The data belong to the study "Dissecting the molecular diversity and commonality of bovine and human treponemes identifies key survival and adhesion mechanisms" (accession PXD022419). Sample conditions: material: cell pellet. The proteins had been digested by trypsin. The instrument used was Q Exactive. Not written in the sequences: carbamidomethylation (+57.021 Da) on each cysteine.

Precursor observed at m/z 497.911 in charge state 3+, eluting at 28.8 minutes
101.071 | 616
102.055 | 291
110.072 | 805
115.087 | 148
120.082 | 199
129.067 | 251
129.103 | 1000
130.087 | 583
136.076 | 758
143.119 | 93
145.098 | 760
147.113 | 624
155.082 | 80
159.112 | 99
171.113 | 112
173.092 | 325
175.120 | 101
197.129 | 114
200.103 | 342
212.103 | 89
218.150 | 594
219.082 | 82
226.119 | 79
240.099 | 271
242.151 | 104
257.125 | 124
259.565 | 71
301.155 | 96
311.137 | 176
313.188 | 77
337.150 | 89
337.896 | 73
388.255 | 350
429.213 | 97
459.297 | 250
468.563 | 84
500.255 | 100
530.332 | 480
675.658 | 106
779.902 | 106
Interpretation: TAQQAADEM[Oxidation]AAGLAK 99%
Mods: oxidation on M9 | Explained intensity: 69% | Cleavages seen: 9 of 14 | Protein: Probable sugar-binding periplasmic protein (FUT82_15225, A0A0B7GUY2) | Location: 401-415
Peak assignments:
m/z 129.103: y1-H2O
m/z 145.098: a2
m/z 147.113: y1
m/z 101.071: immonium Q
m/z 218.150: y2
m/z 130.087: y1-NH3
m/z 530.332: y6
m/z 388.255: y4
m/z 200.103: AQ internal
m/z 173.092: b2
m/z 102.055: immonium E
m/z 129.067: AG internal
m/z 459.297: y5
m/z 257.125: QQ internal
m/z 171.113: GL internal
m/z 242.151: AGL internal
m/z 500.255: b5
m/z 429.213: b4
m/z 301.155: b3
m/z 143.119: GL-CO internal
m/z 219.082: M[Oxidation]A internal
m/z 155.082: b2-H2O
m/z 313.188: AAGL internal